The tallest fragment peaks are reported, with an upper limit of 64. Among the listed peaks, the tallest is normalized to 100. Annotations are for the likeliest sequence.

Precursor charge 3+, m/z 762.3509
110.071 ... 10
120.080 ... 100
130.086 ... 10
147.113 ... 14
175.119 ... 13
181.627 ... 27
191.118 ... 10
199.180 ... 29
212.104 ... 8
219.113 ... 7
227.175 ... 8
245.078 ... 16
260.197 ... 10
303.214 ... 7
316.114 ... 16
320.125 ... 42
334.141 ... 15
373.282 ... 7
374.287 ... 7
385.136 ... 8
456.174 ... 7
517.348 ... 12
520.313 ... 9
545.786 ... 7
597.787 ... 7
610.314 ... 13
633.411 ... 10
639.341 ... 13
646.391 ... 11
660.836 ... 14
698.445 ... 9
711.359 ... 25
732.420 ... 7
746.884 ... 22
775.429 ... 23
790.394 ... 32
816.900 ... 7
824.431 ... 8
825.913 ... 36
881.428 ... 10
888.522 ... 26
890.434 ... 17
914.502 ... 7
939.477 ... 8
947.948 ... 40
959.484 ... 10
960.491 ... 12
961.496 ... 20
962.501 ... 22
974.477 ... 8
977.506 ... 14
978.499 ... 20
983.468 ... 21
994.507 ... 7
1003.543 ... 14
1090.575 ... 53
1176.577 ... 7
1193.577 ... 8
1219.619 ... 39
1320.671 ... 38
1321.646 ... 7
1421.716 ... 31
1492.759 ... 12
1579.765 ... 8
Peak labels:
120.08	imm. F
175.12	y1
191.12	internal-FA-CO
219.11	internal-FA
245.08	internal-DE
303.21	y2
316.11	internal-ADE
320.13	b3
334.14	internal-DFA
517.35	y4
545.79	y9++
610.31	y10++
646.39	y5
660.84	y11++
711.36	y12++
746.88	y13++
775.43	y6
790.39	y14++
825.91	y15++
881.43	y16-H2O++
888.52	y7
890.43	y16++
947.95	y17++
983.47	y18++
1003.54	y8
1090.58	y9
1219.62	y10
1320.67	y11
1421.72	y12
1492.76	y13
Matches:
1. GDFADEASATTESDIEETLKR, probability 0.99
Modifications: none | Elemental formula: C94H149N25O41 | Share of listed intensity explained: 66% | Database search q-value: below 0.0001

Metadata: Material from Arabidopsis thaliana was analysed. Experimental condition: genotype: DCS1 overexpression (YFP tag); treatment: immunoprecipitation bait DCS1 (YFP tag). The protein sample was treated with trypsin for digestion. These are HCD spectra acquired on Orbitrap Fusion.